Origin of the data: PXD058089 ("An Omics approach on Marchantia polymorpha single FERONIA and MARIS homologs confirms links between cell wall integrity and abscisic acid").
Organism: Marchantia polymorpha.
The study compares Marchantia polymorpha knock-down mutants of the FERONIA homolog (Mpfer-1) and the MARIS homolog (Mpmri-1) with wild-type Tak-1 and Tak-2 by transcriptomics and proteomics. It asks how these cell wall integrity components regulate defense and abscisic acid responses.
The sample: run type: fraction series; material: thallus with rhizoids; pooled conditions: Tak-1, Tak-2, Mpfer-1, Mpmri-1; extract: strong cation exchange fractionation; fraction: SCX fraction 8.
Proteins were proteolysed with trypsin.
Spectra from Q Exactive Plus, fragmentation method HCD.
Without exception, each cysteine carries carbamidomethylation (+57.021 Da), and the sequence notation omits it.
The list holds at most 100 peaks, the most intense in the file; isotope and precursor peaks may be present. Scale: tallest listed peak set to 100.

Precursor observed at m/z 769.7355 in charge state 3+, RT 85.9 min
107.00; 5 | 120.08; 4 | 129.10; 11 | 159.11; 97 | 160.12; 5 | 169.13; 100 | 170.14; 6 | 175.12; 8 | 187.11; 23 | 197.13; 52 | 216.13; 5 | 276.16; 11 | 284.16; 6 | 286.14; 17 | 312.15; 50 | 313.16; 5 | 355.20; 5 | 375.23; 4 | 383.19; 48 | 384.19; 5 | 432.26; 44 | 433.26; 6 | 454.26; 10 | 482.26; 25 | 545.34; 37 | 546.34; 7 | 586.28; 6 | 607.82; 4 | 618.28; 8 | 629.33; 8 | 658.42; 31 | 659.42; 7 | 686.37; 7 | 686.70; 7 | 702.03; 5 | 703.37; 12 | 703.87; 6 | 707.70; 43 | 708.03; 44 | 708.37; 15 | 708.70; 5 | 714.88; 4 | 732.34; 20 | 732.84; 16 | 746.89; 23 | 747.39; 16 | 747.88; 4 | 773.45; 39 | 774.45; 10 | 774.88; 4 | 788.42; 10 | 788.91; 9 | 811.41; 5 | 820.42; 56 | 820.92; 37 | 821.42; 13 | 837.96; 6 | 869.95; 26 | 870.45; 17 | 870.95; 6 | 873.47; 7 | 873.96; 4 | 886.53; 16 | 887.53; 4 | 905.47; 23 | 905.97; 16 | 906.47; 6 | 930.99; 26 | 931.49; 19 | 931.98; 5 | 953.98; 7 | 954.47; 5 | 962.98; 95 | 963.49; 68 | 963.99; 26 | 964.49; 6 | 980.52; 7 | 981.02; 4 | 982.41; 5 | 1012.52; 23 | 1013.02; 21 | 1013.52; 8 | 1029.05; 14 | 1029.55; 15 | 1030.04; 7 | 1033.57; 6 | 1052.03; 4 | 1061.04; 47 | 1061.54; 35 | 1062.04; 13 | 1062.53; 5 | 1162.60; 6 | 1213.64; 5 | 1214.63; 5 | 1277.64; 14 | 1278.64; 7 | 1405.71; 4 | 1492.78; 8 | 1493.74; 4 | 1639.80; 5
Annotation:
m/z 175.12: y_1 +R
m/z 276.16: y_2 +T
m/z 375.23: y_3 +V
m/z 432.26: y_4 +G
m/z 545.34: y_5 +I
m/z 658.42: y_6 +I
m/z 773.45: y_7 +D
m/z 886.53: y_8 +I
m/z 1033.57: y_9 +M(+15.99)
m/z 1162.60: y_10 +E
m/z 1277.64: y_11 +D
m/z 703.37: y_12(2+) +K
m/z 1492.78: y_13 +S
m/z 746.89: y_13(2+)
m/z 820.42: y_14(2+) +F
m/z 869.95: y_15(2+) +V
m/z 905.47: y_16(2+) +A
m/z 962.98: y_17(2+) +D
m/z 1012.52: y_18(2+) +V
m/z 1061.04: y_19(2+) +P
m/z 707.70: y_19(3+)
m/z 187.11: b_2 +SV
m/z 284.16: b_3 +P
m/z 1213.64: y_11-64
m/z 714.88: y_13-64(2+)
m/z 788.42: y_14-64(2+)
m/z 811.41: y_14-18(2+)
m/z 837.96: y_15-64(2+)
m/z 873.47: y_16-64(2+)
m/z 930.99: y_17-64(2+)
m/z 953.98: y_17-18(2+)
m/z 980.52: y_18-64(2+)
m/z 1029.05: y_19-64(2+)
m/z 1052.03: y_19-18(2+)
m/z 159.11: a_2
m/z 169.13: int(VP-28)
m/z 197.13: int(VP)
m/z 216.13: int(SK)
m/z 286.14: int(VDA)
m/z 312.15: int(PVD)
m/z 383.19: int(PVDA)
m/z 482.26: int(PVDAV)
m/z 629.33: int(PVDAVF)
m/z 120.08: Imm-F
m/z 160.12: a_2+i
m/z 170.14: int(VP-28)+i
m/z 313.16: int(PVD)+i
m/z 384.19: int(PVDA)+i
m/z 433.26: y_4+i
m/z 546.34: y_5+i
m/z 659.42: y_6+i
m/z 703.87: y_12(2+)+i
m/z 708.03: y_19(3+)+i
m/z 708.37: y_19(3+)+2i
m/z 708.70: y_19(3+)+3i
m/z 747.39: y_13(2+)+i
m/z 747.88: y_13(2+)+2i
m/z 774.45: y_7+i
m/z 820.92: y_14(2+)+i
m/z 821.42: y_14(2+)+2i
m/z 870.45: y_15(2+)+i
m/z 870.95: y_15(2+)+2i
m/z 887.53: y_8+i
m/z 905.97: y_16(2+)+i
m/z 906.47: y_16(2+)+2i
m/z 931.49: y_17-64(2+)+i
m/z 954.47: y_17-18(2+)+i
m/z 963.49: y_17(2+)+i
m/z 963.99: y_17(2+)+2i
m/z 964.49: y_17(2+)+3i
m/z 981.02: y_18-64(2+)+i
m/z 1013.02: y_18(2+)+i
m/z 1013.52: y_18(2+)+2i
m/z 1029.55: y_19-64(2+)+i
m/z 1030.04: y_19-64(2+)+2i
m/z 1061.54: y_19(2+)+i
m/z 1062.04: y_19(2+)+2i
m/z 1278.64: y_11+i
Interpretation: SVPVDAVFSKDEM(+15.99)IDIIGVTR
Conf.: 99%
Calculated mass: 2306.1828 Da
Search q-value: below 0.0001
Protein match: Ribosomal protein L3 (AXG93_461s1200, A0A176VDP4)